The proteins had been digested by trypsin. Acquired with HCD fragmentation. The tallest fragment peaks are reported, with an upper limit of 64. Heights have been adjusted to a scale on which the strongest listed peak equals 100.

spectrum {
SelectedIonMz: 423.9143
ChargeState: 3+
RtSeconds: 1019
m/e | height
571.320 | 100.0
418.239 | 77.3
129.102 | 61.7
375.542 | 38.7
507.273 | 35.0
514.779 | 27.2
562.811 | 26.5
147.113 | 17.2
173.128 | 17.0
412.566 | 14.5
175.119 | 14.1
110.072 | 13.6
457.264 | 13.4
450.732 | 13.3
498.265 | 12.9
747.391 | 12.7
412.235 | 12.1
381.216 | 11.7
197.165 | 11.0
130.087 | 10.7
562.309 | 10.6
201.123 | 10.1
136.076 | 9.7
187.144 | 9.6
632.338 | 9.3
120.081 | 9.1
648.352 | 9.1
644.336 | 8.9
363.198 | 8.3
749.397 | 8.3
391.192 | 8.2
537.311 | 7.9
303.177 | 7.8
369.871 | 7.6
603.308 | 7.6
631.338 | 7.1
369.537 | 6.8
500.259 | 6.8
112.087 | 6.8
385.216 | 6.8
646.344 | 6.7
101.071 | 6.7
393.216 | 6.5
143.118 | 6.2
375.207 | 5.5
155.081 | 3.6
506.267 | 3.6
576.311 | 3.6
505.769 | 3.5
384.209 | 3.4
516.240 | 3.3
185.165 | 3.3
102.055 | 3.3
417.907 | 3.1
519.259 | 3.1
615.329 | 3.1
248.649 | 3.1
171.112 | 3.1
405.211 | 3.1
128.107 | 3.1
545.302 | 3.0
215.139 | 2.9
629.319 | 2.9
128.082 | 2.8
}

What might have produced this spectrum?
KIDRIPERDK
Certainty: 0.99
Competing matches: -

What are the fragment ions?
* 147.113 = y1
* 418.239 = y3
* 644.336 = y5
* 457.264 = y7++
* 514.779 = y8++
* 571.320 = y9++
* 381.216 = y9+++
* 562.309 = b9++
* 129.102 = y1-H2O
* 130.087 = y1-NH3
* 505.769 = y8-H2O++
* 506.267 = y8-NH3++
* 562.811 = y9-NH3++
* 248.649 = b4-NH3++
* 417.907 = p-H2O+++
* 102.055 = Imm-E
* 112.087 = Imm-R-NH3